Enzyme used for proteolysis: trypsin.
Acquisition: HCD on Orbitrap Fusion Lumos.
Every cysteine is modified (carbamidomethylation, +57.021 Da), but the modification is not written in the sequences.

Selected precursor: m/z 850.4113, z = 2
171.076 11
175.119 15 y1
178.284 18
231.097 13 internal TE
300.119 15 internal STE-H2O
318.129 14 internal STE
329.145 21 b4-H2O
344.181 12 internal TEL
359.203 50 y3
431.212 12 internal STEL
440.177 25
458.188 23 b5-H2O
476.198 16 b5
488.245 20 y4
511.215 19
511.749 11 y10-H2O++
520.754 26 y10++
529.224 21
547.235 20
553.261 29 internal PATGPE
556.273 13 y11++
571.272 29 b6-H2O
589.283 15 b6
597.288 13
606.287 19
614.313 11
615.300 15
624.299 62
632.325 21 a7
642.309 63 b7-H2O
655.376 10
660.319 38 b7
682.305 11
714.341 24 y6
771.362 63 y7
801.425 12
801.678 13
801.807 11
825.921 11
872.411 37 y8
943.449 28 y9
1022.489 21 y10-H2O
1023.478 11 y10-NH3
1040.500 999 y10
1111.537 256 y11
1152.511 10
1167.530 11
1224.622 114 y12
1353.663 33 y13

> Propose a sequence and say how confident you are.
GTSTELAPATGPEEPSR (confidence 0.99)

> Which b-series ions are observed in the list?
b5, b6 and b7.